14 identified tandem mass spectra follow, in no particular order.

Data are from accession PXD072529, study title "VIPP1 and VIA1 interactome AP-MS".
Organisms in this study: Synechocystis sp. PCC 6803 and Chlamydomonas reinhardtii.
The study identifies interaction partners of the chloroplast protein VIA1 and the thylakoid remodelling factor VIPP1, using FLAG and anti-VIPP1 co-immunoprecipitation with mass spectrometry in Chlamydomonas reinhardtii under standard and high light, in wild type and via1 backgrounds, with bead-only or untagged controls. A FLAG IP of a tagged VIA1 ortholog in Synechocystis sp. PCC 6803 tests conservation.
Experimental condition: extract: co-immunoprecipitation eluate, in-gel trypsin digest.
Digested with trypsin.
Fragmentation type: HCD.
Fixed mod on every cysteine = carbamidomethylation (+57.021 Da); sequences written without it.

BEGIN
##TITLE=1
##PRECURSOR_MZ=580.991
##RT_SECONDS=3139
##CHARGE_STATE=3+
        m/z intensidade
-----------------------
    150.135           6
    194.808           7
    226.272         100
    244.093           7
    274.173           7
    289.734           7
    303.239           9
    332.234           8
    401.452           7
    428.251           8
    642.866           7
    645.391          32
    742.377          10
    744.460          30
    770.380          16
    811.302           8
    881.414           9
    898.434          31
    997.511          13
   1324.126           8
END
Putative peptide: LRQENEQVVSQLVAK
ID confidence: fairly confident
Share of listed intensity explained: 42% | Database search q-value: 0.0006 | Protein match: C2 NT-type domain-containing protein (CHLRE_09g392655v5, A0A2K3DEA8) | Species: Chlamydomonas reinhardtii | Observed mass: 1739.951 Da
Fragment matches: int VSQL (428.251), y(6) (645.391), y(7) (744.460), b(6) (770.380), b(7)-NH3 (881.414), b(7) (898.434), b(8) (997.511)

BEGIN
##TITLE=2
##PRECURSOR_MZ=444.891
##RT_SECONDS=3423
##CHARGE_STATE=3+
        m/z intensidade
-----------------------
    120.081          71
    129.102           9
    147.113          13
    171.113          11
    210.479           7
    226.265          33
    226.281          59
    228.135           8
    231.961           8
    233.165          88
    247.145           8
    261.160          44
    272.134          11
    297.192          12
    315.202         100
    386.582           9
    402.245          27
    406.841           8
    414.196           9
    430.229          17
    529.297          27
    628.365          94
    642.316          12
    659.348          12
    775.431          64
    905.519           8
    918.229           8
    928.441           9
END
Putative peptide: LGGLDAM[Oxidation]QELNR
ID confidence: fairly confident
Share of listed intensity explained: 10% | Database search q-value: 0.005 | Protein match: Phosphoserine aminotransferase (CHLRE_07g331550v5, A8IH03) | Species: Chlamydomonas reinhardtii | Observed mass: 1331.651 Da
Fragment matches: b(2) (171.113), b(3) (228.135), y(2)-NH3 (272.134), y(3) (402.245), y(5)-NH3 (642.316), y(5) (659.348)

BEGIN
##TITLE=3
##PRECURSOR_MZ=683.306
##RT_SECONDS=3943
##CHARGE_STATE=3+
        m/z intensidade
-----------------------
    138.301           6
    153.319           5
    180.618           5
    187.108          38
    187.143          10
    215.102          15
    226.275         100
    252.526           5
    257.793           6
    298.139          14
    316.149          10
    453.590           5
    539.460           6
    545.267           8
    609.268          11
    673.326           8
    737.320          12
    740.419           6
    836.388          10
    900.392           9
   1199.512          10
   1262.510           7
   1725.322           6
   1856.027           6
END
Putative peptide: DVTLNGSVSQM[Oxidation]YQEM[Oxidation]ASR
ID confidence: fairly confident
Share of listed intensity explained: 44% | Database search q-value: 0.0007 | Protein match: 60S ribosomal protein L18a (CHLRE_01g047750v5, A8HN50) | Species: Chlamydomonas reinhardtii | Observed mass: 2046.896 Da
Fragment matches: a(2) (187.108), b(2) (215.102), b(3)-H2O (298.139), b(3) (316.149), y(5)-CH4SO (545.267), y(5) (609.268), y(6)-CH4SO (673.326), y(6) (737.320), y(7)-CH4SO (836.388), y(7) (900.392), y(10) (1262.510)

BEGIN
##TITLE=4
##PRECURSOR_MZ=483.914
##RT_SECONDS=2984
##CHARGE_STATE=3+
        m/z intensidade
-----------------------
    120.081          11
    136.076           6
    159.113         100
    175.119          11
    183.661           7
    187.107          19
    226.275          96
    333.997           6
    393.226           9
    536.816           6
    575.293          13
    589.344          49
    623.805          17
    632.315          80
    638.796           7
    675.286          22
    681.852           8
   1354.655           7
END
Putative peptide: SVNGTMRDPVAFR
ID confidence: confident
Share of listed intensity explained: 67% | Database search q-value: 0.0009 | Protein match: glutamate--tRNA ligase (CHLRE_11g467547v5, A8JF35) | Species: Chlamydomonas reinhardtii | Observed mass: 1448.720 Da
Fragment matches: imm. F (120.081), a(2) (159.113), y(1) (175.119), b(2) (187.107), y(3) (393.226), y(10)^2+ (575.293), y(5) (589.344), y(11)-NH3^2+ (623.805), y(11)^2+ (632.315), y(12)^2+ (681.852)

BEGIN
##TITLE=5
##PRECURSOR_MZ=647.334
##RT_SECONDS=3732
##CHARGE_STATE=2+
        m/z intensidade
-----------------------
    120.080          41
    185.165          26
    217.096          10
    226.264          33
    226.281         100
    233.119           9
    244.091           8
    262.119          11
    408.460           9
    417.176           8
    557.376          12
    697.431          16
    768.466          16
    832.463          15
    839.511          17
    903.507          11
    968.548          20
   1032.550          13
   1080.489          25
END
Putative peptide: FNEAAGM[Oxidation]VVALR
ID confidence: fairly confident
Share of listed intensity explained: 39% | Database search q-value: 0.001 | Protein match: Uncharacterized protein (CHLRE_12g497350v5, A0A2K3D3G3) | Species: Chlamydomonas reinhardtii | Observed mass: 1292.653 Da
Fragment matches: imm. F (120.080), b(2) (262.119), y(5) (557.376), y(7)-CH4SO (697.431), y(8) (832.463), y(9)-CH4SO (839.511), y(9) (903.507), y(10)-CH4SO (968.548), y(10) (1032.550)

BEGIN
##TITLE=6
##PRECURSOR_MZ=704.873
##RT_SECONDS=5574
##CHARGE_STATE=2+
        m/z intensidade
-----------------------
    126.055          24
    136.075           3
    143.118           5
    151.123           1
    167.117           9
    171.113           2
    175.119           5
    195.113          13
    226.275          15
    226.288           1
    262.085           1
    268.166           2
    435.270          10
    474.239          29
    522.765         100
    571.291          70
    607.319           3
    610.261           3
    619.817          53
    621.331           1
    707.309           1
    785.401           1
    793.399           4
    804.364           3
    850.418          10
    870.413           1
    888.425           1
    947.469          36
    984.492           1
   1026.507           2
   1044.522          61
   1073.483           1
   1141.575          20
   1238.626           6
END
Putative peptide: AVPPPPGWGDFLR
ID confidence: confident
Share of listed intensity explained: 88% | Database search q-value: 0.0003 | Protein match: Uncharacterized protein (CHLRE_08g358548v5, A0A2K3DG75) | Species: Chlamydomonas reinhardtii | Observed mass: 1407.731 Da
Fragment matches: a(2) (143.118), int PP-CO (167.117), b(2) (171.113), y(1) (175.119), int PP (195.113), b(3) (268.166), y(3) (435.270), y(8)^2+ (474.239), y(9)^2+ (522.765), y(10)^2+ (571.291), y(5) (607.319), int PPGWGD (610.261), y(11)^2+ (619.817), y(6) (793.399), y(7) (850.418), y(8) (947.469), y(9)-H2O (1026.507), y(9) (1044.522), y(10) (1141.575), y(11) (1238.626)

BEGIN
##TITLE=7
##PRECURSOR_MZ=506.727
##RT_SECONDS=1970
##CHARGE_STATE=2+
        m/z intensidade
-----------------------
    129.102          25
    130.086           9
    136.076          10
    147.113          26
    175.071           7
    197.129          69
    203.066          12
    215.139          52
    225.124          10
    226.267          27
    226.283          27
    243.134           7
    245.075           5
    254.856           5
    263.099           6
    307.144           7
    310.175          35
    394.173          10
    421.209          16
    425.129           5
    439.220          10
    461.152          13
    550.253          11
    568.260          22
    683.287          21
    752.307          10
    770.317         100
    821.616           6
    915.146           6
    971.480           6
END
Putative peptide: ELSDEEYK
ID confidence: confident
Share of listed intensity explained: 70% | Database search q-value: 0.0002 | Protein match: EF-hand domain-containing protein (CHLRE_01g016300v5, A0A2K3E5V6) | Species: Chlamydomonas reinhardtii | Observed mass: 1011.439 Da
Fragment matches: y(1)-H2O (129.102), y(1)-NH3 (130.086), imm. Y (136.076), y(1) (147.113), int SD-CO (175.071), int SD (203.066), a(2) (215.139), b(2)-H2O (225.124), b(2) (243.134), int DE (245.075), y(2) (310.175), y(3)-H2O (421.209), y(3) (439.220), int SDEE (461.152), y(4)-H2O (550.253), y(4) (568.260), y(5) (683.287), y(6)-H2O (752.307), y(6) (770.317)

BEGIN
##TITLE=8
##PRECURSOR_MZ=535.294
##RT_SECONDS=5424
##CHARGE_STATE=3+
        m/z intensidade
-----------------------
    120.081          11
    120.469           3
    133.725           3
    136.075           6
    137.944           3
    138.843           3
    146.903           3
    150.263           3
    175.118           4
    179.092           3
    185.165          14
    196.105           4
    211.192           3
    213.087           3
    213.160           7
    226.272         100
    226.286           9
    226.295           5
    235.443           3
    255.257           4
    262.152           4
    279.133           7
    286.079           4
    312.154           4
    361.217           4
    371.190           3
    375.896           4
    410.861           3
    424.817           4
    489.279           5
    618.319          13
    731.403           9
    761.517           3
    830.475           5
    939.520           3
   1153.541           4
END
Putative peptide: VIVSYPDVLEQVSR
ID confidence: confident
Share of listed intensity explained: 28% | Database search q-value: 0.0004 | Protein match: Uridine 5'-monophosphate synthase (CHLRE_01g048950v5, A0A2K3E7W9) | Species: Chlamydomonas reinhardtii | Observed mass: 1602.860 Da
Fragment matches: imm. Y (136.075), y(1) (175.118), a(2) (185.165), b(2) (213.160), y(2) (262.152), int PDV (312.154), y(3) (361.217), int LEQ (371.190), y(4) (489.279), y(5) (618.319), y(6) (731.403), y(7) (830.475)

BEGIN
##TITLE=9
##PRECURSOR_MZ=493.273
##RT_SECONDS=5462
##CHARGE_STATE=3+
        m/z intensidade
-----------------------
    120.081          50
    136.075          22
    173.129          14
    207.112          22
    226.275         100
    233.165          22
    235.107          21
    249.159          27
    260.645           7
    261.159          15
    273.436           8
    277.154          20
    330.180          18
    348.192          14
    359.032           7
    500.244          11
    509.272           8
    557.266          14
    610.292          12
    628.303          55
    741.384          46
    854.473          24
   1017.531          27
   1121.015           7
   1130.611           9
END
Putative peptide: LSFLYLIAGHTDK
ID confidence: confident
Share of listed intensity explained: 78% | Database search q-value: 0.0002 | Protein match: Coatomer subunit alpha (CHLRE_13g565850v5, A0A2K3CZA0) | Species: Chlamydomonas reinhardtii | Observed mass: 1476.797 Da
Fragment matches: imm. F (120.081), imm. Y (136.075), a(2) (173.129), int SF-CO (207.112), int FL-CO (233.165), int SF (235.107), int LY-CO (249.159), int FL (261.159), int LY (277.154), b(3)-H2O (330.180), b(3) (348.192), y(4) (500.244), y(9)^2+ (509.272), y(5) (557.266), y(6)-H2O (610.292), y(6) (628.303), y(7) (741.384), y(8) (854.473), y(9) (1017.531), y(10) (1130.611)

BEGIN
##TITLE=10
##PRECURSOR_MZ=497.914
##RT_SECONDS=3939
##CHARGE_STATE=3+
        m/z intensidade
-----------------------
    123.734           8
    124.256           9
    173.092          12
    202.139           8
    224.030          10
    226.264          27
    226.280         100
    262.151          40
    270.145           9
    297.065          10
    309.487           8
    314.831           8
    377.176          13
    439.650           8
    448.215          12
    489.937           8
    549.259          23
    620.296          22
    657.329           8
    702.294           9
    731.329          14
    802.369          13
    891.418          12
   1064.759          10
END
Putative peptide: VSTLAEAAEATADSR
ID confidence: fairly confident
Share of listed intensity explained: 40% | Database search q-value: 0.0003 | Protein match: Uncharacterized protein (CHLRE_09g416000v5, A0A2K3DFZ6) | Species: Chlamydomonas reinhardtii | Observed mass: 1490.720 Da
Fragment matches: y(2) (262.151), b(3)-H2O (270.145), y(3) (377.176), y(4) (448.215), y(5) (549.259), y(6) (620.296), y(7)-H2O (731.329), y(8)-H2O (802.369), y(9) (891.418)

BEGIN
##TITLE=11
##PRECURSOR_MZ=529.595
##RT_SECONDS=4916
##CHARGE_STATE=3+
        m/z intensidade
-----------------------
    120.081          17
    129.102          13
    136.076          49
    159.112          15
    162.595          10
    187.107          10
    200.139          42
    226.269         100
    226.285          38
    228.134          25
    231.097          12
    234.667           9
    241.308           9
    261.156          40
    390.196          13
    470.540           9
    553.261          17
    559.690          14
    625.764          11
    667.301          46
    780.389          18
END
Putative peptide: NISVTEYLNYEGGK
ID confidence: fairly confident
Share of listed intensity explained: 55% | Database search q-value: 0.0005 | Protein match: methionine--tRNA ligase (CHLRE_02g087950v5, A0A2K3E124) | Species: Chlamydomonas reinhardtii | Observed mass: 1585.763 Da
Fragment matches: y(1)-H2O (129.102), imm. Y (136.076), y(2)-NH3 (187.107), a(2) (200.139), b(2) (228.134), int TE (231.097), y(3) (261.156), y(4) (390.196), y(5) (553.261), y(6) (667.301), y(7) (780.389)

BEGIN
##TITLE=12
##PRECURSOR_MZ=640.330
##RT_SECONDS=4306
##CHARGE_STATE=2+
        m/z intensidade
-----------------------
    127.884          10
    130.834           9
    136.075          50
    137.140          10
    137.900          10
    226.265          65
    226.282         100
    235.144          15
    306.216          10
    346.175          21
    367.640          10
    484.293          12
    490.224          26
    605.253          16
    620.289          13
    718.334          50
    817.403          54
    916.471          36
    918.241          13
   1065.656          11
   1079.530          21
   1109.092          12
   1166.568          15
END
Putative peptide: ISYVVLDEADR
ID confidence: confident
Share of listed intensity explained: 49% | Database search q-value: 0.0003 | Protein match: RNA helicase (CHLRE_03g158750v5, A0A2K3DW82) | Species: Chlamydomonas reinhardtii | Observed mass: 1278.645 Da
Fragment matches: imm. Y (136.075), b(3)-H2O (346.175), y(4) (490.224), y(5) (605.253), y(6) (718.334), y(7) (817.403), y(8) (916.471), y(9) (1079.530), y(10) (1166.568)

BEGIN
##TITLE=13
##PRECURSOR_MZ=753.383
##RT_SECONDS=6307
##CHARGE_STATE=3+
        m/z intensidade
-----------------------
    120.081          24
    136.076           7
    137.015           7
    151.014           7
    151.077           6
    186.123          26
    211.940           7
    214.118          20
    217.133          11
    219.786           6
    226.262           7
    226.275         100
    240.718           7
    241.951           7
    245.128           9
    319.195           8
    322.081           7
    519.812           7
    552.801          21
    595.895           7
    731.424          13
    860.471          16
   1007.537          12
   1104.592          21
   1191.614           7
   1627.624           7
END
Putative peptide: NVVTQTNYFSPFEGELLATK
ID confidence: fairly confident
Share of listed intensity explained: 52% | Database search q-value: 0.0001 | Protein match: DNA-directed RNA polymerase subunit beta'' (rpoC2, Q7PCJ6) | Species: Chlamydomonas reinhardtii | Observed mass: 2257.127 Da
Fragment matches: imm. F (120.081), imm. Y (136.076), a(2) (186.123), b(2) (214.118), int PF-CO (217.133), int PF (245.128), y(3) (319.195), y(10)^2+ (552.801), y(7) (731.424), y(8) (860.471), y(9) (1007.537), y(10) (1104.592), y(11) (1191.614)

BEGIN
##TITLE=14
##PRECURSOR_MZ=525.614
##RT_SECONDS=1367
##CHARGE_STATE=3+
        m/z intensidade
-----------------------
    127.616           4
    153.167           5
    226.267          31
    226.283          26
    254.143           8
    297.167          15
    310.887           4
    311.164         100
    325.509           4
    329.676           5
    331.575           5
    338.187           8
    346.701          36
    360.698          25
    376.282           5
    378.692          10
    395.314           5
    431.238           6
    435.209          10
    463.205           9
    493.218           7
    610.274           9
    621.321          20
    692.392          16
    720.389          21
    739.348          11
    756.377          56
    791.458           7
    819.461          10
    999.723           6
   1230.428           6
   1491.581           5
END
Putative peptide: VRHNNVVPNNHFK
ID confidence: fairly confident
Share of listed intensity explained: 62% | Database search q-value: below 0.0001 | Protein match: 60S ribosomal protein L13 (CHLRE_14g630100v5, A8IUV7) | Species: Chlamydomonas reinhardtii | Observed mass: 1573.820 Da
Fragment matches: b(4)^2+ (254.143), b(5)^2+ (311.164), b(6)^2+ (360.698), y(6)^2+ (378.692), y(3) (431.238), int PNNH (463.205), int PNNHF (610.274), b(5) (621.321), a(6) (692.392), b(6) (720.389), y(6)-NH3 (739.348), y(6) (756.377), a(7) (791.458), b(7) (819.461)